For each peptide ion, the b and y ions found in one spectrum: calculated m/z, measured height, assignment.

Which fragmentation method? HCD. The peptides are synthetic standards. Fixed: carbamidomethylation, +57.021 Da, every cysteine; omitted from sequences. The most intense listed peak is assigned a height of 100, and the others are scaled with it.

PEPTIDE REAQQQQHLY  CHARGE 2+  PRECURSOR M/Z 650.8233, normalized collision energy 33
182.081 [3] [y1] 286.151 [2] [b2] 295.165 [8] [y2]
307.156 [6] [b5(2+)] 357.188 [5] [b3] 371.186 [9] [b6(2+)]
432.224 [17] [y3] 435.215 [11] [b7(2+)] 485.247 [11] [b4]
503.744 [100] [b8(2+)] 560.283 [33] [y4] 613.305 [13] [b5]
688.341 [1] [y5] 741.364 [24] [b6] 869.422 [87] [b7]
1006.481 [20] [b8] 1015.496 [1] [y8]

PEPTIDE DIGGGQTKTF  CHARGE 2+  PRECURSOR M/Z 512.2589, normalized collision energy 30
166.086 [15] [y1] 229.118 [34] [b2] 267.134 [11] [y2]
286.140 [7] [b3] 341.182 [2] [y6(2+)] 343.161 [2] [b4]
395.229 [11] [y3] 398.203 [4] [y8(2+)] 454.745 [2] [y9(2+)]
496.277 [10] [y4] 528.241 [1] [b6] 624.335 [3] [y5]
681.357 [6] [y6] 738.378 [12] [y7] 757.384 [2] [b8]
795.400 [100] [y8] 858.432 [6] [b9]

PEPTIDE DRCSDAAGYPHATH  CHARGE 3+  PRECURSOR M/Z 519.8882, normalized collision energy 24
156.077 [13] [y1] 233.114 [3] [y4(2+)] 257.124 [3] [y2]
281.640 [78] [y5(2+)] 317.616 [4] [b5(2+)] 328.162 [8] [y3]
353.135 [8] [b6(2+)] 363.172 [10] [y6(2+)] 388.653 [10] [b7(2+)]
391.683 [14] [y7(2+)] 417.164 [18] [b8(2+)] 427.201 [10] [y8(2+)]
462.720 [9] [y9(2+)] 465.220 [11] [y4] 498.696 [8] [b9(2+)]
562.273 [100] [y5] 615.751 [4] [b11(2+)] 634.225 [13] [b5]
651.270 [3] [b12(2+)] 701.794 [10] [b13(2+)] 705.262 [22] [b6]
725.337 [6] [y6] 776.299 [12] [b7] 782.358 [20] [y7]
833.321 [72] [b8] 853.395 [5] [y8] 924.432 [1] [y9]
996.384 [26] [b9]

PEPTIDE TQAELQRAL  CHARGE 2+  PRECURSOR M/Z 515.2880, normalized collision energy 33
132.102 [5] [y1] 203.139 [1] [y2] 230.114 [38] [b2]
300.695 [1] [y5(2+)] 301.151 [8] [b3] 359.240 [7] [y3]
430.193 [4] [b4] 487.299 [15] [y4] 600.383 [22] [y5]
729.425 [30] [y6] 800.462 [100] [y7] 928.521 [2] [y8]

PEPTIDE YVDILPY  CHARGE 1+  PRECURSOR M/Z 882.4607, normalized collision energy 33
182.081 [2] [y1] 263.139 [16] [b2] 279.134 [48] [y2]
378.166 [100] [b3] 392.218 [8] [y3] 491.250 [29] [b4]
604.334 [4] [b5]

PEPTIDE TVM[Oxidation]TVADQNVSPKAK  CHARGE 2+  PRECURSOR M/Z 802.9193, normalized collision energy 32
201.123 [22] [b2] 218.150 [10] [y2] 348.159 [33] [b3]
443.298 [58] [y4] 449.206 [11] [b4] 530.330 [30] [y5]
629.344 [7] [y12(2+)] 702.861 [13] [y13(2+)] 743.441 [7] [y7]
871.500 [19] [y8] 986.527 [30] [y9] 1057.564 [100] [y10]
1156.632 [34] [y11] 1257.680 [40] [y12] 1404.715 [11] [y13]

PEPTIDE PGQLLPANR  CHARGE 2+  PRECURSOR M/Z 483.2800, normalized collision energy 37
155.081 [15] [b2] 175.119 [15] [y1] 229.130 [7] [y4(2+)]
283.140 [78] [b3] 289.162 [3] [y2] 360.199 [4] [y3]
396.224 [18] [b4] 457.252 [100] [y4] 570.336 [47] [y5]
683.420 [38] [y6] 811.478 [12] [y7] 868.500 [51] [y8]

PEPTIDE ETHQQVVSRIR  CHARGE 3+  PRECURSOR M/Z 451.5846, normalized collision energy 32
175.119 [12] [y1] 266.172 [3] [y4(2+)] 288.203 [1] [y2]
315.706 [5] [y5(2+)] 365.240 [10] [y6(2+)] 368.156 [1] [b3]
429.269 [34] [y7(2+)] 493.299 [100] [y8(2+)] 531.336 [3] [y4]
561.828 [44] [y9(2+)] 612.352 [6] [y10(2+)] 624.274 [1] [b5]
630.405 [3] [y5] 729.473 [2] [y6]